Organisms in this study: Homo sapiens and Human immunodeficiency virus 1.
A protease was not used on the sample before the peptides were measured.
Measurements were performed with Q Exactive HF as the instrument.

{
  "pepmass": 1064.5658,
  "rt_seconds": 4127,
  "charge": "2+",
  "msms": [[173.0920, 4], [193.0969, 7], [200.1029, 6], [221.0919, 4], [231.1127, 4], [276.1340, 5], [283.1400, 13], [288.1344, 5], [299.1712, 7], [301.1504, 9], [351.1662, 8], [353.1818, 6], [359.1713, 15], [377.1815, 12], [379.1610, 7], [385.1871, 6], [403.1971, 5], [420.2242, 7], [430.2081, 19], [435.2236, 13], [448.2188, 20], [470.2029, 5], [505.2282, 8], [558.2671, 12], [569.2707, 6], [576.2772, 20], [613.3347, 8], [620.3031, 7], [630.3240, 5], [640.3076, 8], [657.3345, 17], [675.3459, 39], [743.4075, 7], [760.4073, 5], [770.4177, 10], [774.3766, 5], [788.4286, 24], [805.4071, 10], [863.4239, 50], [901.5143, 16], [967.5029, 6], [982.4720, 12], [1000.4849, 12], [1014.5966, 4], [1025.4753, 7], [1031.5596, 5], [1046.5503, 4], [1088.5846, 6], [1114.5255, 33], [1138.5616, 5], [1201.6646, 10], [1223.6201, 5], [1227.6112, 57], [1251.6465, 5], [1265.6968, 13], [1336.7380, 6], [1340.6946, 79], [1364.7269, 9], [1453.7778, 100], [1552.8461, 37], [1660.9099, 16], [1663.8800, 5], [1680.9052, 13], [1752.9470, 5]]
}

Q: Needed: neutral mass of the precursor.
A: The value is 2127.117 Da, the product of (m/z − 1.00728) and 2.

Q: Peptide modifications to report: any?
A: No.

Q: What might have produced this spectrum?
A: AGFTAQVIILNHPGQISAGYA
Reliability: firm

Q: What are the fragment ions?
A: [(863.4239, "y9"), (1000.4849, "y10"), (1114.5255, "y11"), (1227.6112, "y12"), (1340.6946, "y13"), (1453.7778, "y14"), (1552.8461, "y15"), (1680.9052, "y16"), (276.1340, "b3"), (377.1815, "b4"), (448.2188, "b5"), (576.2772, "b6"), (675.3459, "b7"), (788.4286, "b8"), (901.5143, "b9"), (1014.5966, "b10"), (1265.6968, "b12"), (1660.9099, "b16"), (982.4720, "y10-H2O"), (1663.8800, "y16-NH3"), (359.1713, "b4-H2O"), (430.2081, "b5-H2O"), (558.2671, "b6-H2O"), (657.3345, "b7-H2O"), (770.4177, "b8-H2O"), (420.2242, "a5"), (173.0920, "internal TA"), (193.0969, "internal GY-CO"), (200.1029, "internal AQ"), (221.0919, "internal GY"), (283.1400, "internal PGQ"), (299.1712, "internal AQV"), (301.1504, "internal TAQ"), (379.1610, "internal SAGY")]